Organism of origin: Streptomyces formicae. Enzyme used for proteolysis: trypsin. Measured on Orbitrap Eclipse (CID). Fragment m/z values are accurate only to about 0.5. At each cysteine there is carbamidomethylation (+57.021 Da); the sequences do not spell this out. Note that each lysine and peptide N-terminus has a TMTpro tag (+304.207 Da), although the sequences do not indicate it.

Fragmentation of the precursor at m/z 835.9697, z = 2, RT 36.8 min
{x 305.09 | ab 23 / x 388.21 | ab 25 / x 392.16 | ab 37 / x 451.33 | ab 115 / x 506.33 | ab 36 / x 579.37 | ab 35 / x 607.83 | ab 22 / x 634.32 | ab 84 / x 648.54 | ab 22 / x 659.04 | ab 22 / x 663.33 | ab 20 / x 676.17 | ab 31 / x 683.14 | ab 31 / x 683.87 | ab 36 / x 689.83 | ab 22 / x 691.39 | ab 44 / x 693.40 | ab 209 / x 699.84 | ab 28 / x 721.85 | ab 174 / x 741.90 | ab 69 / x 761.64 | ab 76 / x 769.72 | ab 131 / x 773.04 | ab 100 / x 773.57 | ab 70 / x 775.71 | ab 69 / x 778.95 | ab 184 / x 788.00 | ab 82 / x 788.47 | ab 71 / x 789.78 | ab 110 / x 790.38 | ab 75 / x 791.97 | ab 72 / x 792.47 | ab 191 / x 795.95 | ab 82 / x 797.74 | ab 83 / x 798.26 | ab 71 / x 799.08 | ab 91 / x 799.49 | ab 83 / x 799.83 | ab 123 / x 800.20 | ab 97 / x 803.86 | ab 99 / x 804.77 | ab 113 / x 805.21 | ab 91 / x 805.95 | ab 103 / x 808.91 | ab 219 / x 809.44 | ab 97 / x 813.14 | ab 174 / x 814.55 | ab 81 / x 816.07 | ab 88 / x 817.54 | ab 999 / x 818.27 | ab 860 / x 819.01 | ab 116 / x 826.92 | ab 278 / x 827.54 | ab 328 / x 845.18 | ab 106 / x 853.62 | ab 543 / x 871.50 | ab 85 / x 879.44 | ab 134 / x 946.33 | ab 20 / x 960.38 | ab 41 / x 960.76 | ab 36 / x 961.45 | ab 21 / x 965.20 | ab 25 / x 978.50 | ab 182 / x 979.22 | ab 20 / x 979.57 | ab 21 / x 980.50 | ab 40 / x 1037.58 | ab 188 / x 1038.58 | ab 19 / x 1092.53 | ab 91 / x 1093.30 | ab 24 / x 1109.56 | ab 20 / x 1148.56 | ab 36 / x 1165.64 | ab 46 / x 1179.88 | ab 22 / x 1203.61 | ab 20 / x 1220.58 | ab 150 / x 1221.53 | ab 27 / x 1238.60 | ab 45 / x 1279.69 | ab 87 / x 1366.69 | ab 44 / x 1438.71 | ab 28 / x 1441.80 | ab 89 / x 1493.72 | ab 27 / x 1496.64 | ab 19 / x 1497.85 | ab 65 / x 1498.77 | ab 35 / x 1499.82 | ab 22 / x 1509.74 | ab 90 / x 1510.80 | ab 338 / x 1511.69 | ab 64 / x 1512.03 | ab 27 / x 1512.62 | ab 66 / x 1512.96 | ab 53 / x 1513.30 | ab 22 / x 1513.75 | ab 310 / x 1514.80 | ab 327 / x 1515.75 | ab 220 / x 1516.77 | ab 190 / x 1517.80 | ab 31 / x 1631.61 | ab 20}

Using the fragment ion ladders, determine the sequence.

The precursor has m/z 835.9697 and charge 2+, which gives a neutral mass of 1669.925 Da.

With water plus a proton (19.018) as the starting point, the y ladder from the C-terminus reads:
y1 451.33: +432.31 = K(+304.21)
y2 579.37: +128.04 = Q
y3 693.40: +114.03 = N
y4 792.47: +99.07 = V
y6 980.50: +188.03 = maybe G + M, or S + T; order not shown
y7 1037.58: +57.08 = G
y8 1165.64: +128.06 = Q
y9 1279.69: +114.05 = N
Subtracting the last y ion from MH+: 391.24 = S with the terminal +304.21

We read the b series from the N-terminus, starting from a proton (1.007):
b1 392.16: +391.15 = S with the terminal +304.21
b2 506.33: +114.17 = N
b3 634.32: +127.99 = Q
b4 691.39: +57.07 = G
b? 978.50: +287.11 = maybe M + R, or T + W; order not shown
b? 1092.53: +114.03 = N
b? 1220.58: +128.05 = Q
Last b ion to whole peptide (MH+, less water): 432.34 = K(+304.21)

That gives SNQG{188.03}VNQK; these steps do not settle the rest.

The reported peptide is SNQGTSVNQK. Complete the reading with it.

- TS: calculated 188.080, observed 188.03
Peptide mass: 1669.924 Da (calculated).

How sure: 99%
Explained peaks: 392.16 is b(1)+; 451.33 is y(1)+; 506.33 is b(2)+; 579.37 is y(2)+; 634.32 is b(3)+; 663.33 is a(4)+; 691.39 is b(4)+; 693.40 is y(3)+; 792.47 is y(4)+; 826.92 is precursor-H2O++; 879.44 is b(6)+ or y(5)+; 978.50 is b(7)+; 980.50 is y(6)+; 1037.58 is y(7)+; 1038.58 is y(7)+ 13C; 1092.53 is b(8)+; 1148.56 is y(8)-NH3+; 1165.64 is y(8)+; 1203.61 is b(9)-NH3+; 1220.58 is b(9)+; 1221.53 is b(9)+ 13C; 1279.69 is y(9)+